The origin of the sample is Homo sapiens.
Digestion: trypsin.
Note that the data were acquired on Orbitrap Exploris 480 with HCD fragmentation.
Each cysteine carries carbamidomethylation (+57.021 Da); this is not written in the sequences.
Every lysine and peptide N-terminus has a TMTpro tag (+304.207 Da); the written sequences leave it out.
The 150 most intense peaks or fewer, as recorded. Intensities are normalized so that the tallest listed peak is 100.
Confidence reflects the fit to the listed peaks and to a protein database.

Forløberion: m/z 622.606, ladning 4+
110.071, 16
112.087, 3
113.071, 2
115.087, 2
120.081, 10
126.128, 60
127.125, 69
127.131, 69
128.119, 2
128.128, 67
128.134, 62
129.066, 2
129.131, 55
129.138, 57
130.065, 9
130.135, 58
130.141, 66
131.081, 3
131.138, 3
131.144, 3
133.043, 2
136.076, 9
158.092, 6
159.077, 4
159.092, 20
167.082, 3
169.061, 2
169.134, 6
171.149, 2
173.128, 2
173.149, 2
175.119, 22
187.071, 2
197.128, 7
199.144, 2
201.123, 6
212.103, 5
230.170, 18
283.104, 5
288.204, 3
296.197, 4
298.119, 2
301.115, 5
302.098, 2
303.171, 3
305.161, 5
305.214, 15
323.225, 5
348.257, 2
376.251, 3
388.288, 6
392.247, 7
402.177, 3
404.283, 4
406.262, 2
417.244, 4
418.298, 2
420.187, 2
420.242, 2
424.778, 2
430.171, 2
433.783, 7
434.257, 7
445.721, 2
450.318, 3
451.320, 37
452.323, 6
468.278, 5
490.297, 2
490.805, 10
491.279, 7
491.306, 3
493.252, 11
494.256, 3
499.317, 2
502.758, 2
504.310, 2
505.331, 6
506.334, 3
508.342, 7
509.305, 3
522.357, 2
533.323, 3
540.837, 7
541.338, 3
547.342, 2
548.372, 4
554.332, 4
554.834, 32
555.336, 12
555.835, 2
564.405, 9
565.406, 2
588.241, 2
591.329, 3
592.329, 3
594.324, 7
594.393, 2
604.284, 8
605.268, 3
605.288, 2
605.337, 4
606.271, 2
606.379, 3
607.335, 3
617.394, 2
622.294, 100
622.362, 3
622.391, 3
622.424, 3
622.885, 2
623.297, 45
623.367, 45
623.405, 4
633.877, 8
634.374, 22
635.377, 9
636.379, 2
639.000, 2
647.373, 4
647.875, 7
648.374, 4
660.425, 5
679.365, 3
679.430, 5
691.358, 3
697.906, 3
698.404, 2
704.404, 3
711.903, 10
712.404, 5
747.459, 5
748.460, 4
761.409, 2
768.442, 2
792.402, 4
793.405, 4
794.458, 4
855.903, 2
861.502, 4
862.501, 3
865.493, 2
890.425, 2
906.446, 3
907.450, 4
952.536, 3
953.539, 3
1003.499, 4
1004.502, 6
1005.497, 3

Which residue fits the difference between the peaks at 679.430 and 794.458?
Gap 115.028: aspartate (D), residue mass 115.027.

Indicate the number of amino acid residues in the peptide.
The peptide is 13 residues long.

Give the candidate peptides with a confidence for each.
EKNQWQLSADDLK, 99%

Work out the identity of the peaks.
y1 at 451.32, y2 at 564.41, y3 at 679.43, y4 at 794.46, y5 at 865.49, b1 at 434.26, b2²⁺ at 433.78, b3²⁺ at 490.81, b4²⁺ at 554.83, b5²⁺ at 647.88, b6²⁺ at 711.90, b7²⁺ at 768.44, b2-H2O²⁺ at 424.78, a1 at 406.26, ADD internal at 302.10, immonium W at 159.09, tag ion at 305.21, reporter at 126.13, reporter at 127.13, reporter at 127.13, reporter at 128.13, reporter at 128.13, reporter at 129.13, reporter at 129.14, reporter at 130.14, reporter at 130.14, reporter at 131.14, reporter at 131.14, y1 13C at 452.32, b3²⁺ 13C at 491.31, b4²⁺ 13C at 555.34, b4²⁺ 13C2 at 555.84, y2 13C at 565.41, b5²⁺ 13C at 648.37, b6²⁺ 13C at 712.40
Probable second peptide in the scan: SLELNPNNSTAMLR, charge 3, m/z 622.00; its peaks: y1 at 175.12, y2 at 288.20, b2 at 505.33, y5 at 591.33, b3 at 634.37, b4 at 747.46, y7 at 792.40, b5 at 861.50, y8 at 906.45, y9 at 1003.50